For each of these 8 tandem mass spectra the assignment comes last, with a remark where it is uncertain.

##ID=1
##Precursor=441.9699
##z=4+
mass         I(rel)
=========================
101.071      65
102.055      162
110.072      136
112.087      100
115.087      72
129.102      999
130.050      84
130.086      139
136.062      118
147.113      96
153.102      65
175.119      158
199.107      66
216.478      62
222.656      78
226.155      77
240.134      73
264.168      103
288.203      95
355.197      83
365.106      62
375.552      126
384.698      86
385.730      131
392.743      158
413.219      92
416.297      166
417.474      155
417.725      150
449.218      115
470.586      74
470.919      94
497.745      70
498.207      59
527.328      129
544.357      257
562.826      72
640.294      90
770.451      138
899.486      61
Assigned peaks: 101.07 is immonium Q, 102.06 is a1, 112.09 is immonium R-NH3, 129.10 is y1-H2O, 130.05 is b1, 130.09 is y1-NH3, 147.11 is y1, 226.16 is internal PK, 240.13 is b2-H2O, 264.17 is y4-NH3^2, 355.20 is internal PKE, 375.55 is y9^3, 384.70 is b7-H3PO4^2, 385.73 is y6^2, 416.30 is y3, 417.47 is p-H3PO4^4, 417.73 is p-H3PO4^4 13C, 449.22 is b8-H3PO4^2, 497.75 is b9-H3PO4^2, 498.21 is b8^2, 527.33 is y4-NH3, 544.36 is y4, 562.83 is y9^2, 640.29 is b6-H3PO4, 770.45 is y6, 899.49 is y7
Shortlist:
- (+42.01)-SKSES(+79.97)PKEPEQLRK | more likely than not, 70%
- (+42.01)-SKS(+79.97)ESPKEPEQLRK | less likely, 15%
- (+42.01)-S(+79.97)KSESPKEPEQLRK | less likely, 15%

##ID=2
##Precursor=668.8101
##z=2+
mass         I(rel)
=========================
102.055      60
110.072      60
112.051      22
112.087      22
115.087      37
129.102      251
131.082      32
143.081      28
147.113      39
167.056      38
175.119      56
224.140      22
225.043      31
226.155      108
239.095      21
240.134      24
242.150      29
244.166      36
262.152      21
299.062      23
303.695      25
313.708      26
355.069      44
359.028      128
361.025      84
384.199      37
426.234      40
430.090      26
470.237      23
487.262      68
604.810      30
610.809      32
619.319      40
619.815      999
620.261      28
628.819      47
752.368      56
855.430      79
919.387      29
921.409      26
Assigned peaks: no assignments
Shortlist: no peptide assigned

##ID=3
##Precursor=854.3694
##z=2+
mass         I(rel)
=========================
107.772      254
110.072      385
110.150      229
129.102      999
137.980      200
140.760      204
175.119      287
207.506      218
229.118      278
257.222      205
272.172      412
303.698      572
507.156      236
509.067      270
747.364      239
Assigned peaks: no assignments
Shortlist: no reliable match

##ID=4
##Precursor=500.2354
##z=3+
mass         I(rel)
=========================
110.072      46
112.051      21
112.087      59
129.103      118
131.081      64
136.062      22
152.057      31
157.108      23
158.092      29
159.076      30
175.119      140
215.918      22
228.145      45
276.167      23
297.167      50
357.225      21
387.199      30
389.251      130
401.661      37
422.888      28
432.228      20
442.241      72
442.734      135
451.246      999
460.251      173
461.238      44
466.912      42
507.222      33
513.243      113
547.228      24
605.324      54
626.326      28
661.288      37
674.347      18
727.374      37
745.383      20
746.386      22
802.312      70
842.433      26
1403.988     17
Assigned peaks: no assignments
Shortlist: no peptide assigned

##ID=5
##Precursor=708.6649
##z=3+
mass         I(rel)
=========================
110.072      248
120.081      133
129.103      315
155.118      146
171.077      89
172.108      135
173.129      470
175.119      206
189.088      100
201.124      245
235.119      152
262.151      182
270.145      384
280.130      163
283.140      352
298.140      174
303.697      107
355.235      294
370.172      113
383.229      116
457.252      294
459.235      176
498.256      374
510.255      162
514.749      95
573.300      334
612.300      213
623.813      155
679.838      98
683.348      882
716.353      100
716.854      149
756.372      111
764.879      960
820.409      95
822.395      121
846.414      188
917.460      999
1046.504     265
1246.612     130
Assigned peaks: 110.07 is immonium H, 173.13 is a2, 175.12 is y1, 201.12 is b2, 235.12 is internal PH, 270.15 is b3-H3PO4, 283.14 is internal PGQ, 370.17 is internal PGQS, 383.23 is b4-H3PO4, 457.25 is y4, 459.24 is y8^2, 498.26 is b5-H3PO4, 514.75 is y9-H2O^2, 612.30 is internal PGQSLE, 623.81 is y11^2, 683.35 is y6, 716.35 is y13^2, 716.85 is y13^2 13C, 756.37 is y14-NH3^2, 764.88 is y14^2, 820.41 is y7, 822.40 is y15^2, 917.46 is y8, 1046.50 is y9, 1246.61 is y11
Shortlist:
- SLS(+79.97)LDPGQSLEPHPEGPQR | highly likely, 90%
- S(+79.97)LSLDPGQSLEPHPEGPQR | less likely, 10%
Modified residues: phosphorylation on S3; Share of listed intensity explained: 74%; Backbone bonds with an ion: 11 of 18; Organism: Homo sapiens

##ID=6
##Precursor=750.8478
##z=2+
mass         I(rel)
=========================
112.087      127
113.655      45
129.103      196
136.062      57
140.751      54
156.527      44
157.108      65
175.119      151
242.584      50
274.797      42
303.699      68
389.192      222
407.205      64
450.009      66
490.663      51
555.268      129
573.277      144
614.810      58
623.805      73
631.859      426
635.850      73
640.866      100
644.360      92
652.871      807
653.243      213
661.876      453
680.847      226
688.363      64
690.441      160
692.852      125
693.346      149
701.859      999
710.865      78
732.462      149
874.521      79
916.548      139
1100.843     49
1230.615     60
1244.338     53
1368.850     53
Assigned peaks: no assignments
Shortlist: no peptide assigned

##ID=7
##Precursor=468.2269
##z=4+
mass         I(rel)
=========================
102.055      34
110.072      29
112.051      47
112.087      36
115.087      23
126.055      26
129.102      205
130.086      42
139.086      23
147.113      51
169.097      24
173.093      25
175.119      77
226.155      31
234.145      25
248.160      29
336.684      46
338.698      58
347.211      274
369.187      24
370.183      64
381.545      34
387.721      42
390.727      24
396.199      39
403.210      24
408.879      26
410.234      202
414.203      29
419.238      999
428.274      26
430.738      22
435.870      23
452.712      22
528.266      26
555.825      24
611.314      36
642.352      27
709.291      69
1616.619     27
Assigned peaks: no assignments
Shortlist: unidentified

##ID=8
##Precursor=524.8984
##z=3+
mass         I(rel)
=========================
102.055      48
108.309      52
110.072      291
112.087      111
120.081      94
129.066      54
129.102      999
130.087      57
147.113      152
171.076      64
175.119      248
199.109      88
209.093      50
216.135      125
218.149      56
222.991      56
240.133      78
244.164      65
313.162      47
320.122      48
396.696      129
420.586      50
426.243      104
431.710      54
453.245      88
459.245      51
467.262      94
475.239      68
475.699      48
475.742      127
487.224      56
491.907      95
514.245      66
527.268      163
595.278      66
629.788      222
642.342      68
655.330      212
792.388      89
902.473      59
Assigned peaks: no assignments
Shortlist: no reliable match

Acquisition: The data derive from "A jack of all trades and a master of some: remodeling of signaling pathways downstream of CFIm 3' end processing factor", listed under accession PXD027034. The sample is from Homo sapiens. The study examines the signalling pathways downstream of the mammalian 3' end processing factor CFIm. Human cell lines with siRNA knockdown or stable overexpression of CFIm25 (NUDT21) or CFIm68 (CPSF6) were profiled by multi-omics, including TMT-labelled proteome and phosphoproteome analysis. These runs are phosphopeptide-enriched TMT pools that each combine several conditions. Mass spectrometer used: Q Exactive HF.